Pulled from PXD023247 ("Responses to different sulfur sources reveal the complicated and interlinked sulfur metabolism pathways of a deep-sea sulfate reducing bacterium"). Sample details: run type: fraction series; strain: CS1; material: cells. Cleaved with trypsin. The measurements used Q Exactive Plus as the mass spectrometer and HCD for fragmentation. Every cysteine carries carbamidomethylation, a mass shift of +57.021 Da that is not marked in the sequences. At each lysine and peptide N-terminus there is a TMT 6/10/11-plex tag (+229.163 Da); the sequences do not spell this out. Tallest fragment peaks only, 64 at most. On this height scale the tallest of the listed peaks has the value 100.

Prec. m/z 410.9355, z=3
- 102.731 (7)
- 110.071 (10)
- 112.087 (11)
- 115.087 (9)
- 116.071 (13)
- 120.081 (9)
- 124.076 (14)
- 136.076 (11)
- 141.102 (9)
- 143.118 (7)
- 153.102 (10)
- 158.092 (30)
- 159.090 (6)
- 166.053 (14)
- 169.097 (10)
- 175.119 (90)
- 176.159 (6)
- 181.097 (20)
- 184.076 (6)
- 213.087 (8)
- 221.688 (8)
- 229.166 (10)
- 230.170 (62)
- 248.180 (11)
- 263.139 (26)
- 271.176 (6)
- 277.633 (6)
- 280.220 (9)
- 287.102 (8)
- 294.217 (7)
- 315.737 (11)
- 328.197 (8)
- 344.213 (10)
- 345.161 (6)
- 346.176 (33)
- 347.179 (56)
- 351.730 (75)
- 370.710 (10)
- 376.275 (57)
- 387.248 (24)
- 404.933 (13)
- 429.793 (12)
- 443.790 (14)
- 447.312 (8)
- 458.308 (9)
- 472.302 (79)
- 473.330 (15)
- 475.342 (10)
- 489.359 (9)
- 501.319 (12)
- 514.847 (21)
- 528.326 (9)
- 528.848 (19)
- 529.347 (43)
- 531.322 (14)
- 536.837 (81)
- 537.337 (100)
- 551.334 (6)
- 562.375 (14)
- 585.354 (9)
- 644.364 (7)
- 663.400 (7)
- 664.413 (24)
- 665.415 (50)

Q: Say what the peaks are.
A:
| m/z | ion |
|---|---|
| 175.119 | y1+ |
| 529.347 | y5+ |
| 294.217 | b1++ |
| 351.730 | b2++ |
| 443.790 | b4++ |
| 472.302 | b5++ |
| 528.848 | b6++ |
| 158.092 | y1-NH3+ |
| 271.176 | y2-NH3+ |
| 328.197 | y3-NH3+ |
| 404.933 | parent-H2O+++ |
| 112.087 | imm R-NH3 |
| 230.170 | intact tag |

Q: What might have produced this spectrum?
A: KDIAGLR, strong, 90%

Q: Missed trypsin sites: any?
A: 1 skipped, after K1.